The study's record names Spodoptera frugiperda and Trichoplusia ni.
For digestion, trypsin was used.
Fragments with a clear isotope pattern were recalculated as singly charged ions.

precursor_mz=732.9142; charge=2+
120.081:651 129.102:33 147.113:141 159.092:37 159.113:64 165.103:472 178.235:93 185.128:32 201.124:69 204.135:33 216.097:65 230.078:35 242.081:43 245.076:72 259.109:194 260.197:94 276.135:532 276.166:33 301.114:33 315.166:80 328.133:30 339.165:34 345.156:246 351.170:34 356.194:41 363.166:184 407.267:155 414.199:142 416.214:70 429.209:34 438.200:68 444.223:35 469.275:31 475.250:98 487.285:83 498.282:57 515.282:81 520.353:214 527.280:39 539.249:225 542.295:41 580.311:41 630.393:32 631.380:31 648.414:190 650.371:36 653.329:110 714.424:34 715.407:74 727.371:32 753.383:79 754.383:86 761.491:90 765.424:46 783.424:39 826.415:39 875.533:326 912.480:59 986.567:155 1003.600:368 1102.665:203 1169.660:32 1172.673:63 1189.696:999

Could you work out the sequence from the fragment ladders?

The precursor ion at m/z 732.9142 carries charge 2+, so its neutral mass is 1463.814 Da.

y series (read from the C-terminus; start 19.018, water plus a proton):
y1 147.113: +128.095 = K
y2 260.197: +113.084 = L/I
y3 407.267: +147.070 = F
y4 520.353: +113.086 = L/I
y5 648.414: +128.061 = Q
y6 761.491: +113.077 = L/I
y7 875.533: +114.042 = N
y8 1003.600: +128.067 = Q
y9 1102.665: +99.065 = V
y10 1189.696: +87.031 = S
Remainder from the last y ion to MH+: 275.13 = a gap that may be F + Q, or K + M(+15.99) (this step gives no order)

b ladder (N-terminus first), start = proton (1.007):
b2 276.135: +275.128 = a gap that may be F + Q, or K + M(+15.99) (this step gives no order)
b3 363.166: +87.031 = S

Combined: <275.128>SVQNLQLFLK. These steps give only the mass of each gap. Leu and Ile weigh the same, so both are written L.

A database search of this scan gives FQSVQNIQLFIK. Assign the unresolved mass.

FQ accounts for the 275.128 gap (calc. 275.127).
Its calculated mass is 1463.814 Da, and the precursor gives 1463.814.

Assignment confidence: 99%
Assigned peaks: 147.11 y1 | 260.20 y2 | 407.27 y3 | 520.35 y4 | 648.41 y5 | 761.49 y6 | 875.53 y7 | 1003.60 y8 | 1102.67 y9 | 1189.70 y10 | 276.14 b2 | 363.17 b3 | 129.10 y1-H2O | 631.38 y5-NH3 | 986.57 y8-NH3 | 1172.67 y10-NH3 | 650.37 y11-H2O++ | 259.11 b2-NH3 | 345.16 b3-H2O | 444.22 b4-H2O | 216.10 int QS | 315.17 int QSV | 356.19 int QNI | 429.21 int SVQN | 469.28 int NIQL | 120.08 imm F